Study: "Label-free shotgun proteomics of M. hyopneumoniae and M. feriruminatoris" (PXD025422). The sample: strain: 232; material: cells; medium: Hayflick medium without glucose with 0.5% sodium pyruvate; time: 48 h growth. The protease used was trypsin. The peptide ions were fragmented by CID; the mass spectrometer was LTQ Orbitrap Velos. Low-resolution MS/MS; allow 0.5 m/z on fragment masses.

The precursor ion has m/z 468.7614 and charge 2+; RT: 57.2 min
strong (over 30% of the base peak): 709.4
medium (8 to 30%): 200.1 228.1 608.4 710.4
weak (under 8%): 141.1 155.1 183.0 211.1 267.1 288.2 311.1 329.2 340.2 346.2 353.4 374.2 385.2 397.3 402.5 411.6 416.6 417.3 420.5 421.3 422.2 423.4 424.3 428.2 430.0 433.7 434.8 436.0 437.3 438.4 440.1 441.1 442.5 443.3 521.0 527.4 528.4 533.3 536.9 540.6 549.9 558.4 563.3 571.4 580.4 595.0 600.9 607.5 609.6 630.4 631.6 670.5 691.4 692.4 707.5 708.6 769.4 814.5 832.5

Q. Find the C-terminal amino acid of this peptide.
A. That is lysine (K).

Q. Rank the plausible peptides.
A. {"NITFSNLK": "95%"}

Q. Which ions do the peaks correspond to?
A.
- a2, 200.1
- b2-NH3, 211.1
- b2, 228.1
- b3, 329.2
- y5, 608.4
- y5 M+1, 609.6
- y6-H2O, 691.4
- y6, 709.4
- y6 M+1, 710.4

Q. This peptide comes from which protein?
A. Dihydrolipoyl dehydrogenase (CIB43_00026, A0A223M8T0, Mesomycoplasma hyopneumoniae), residues 446 to 453; it is shared, with other genes numbering 1.

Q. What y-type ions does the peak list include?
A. y5 and y6.

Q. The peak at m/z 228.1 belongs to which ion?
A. The ion b2 accounts for m/z 228.1: the first 2 residues (NI), charge 1+.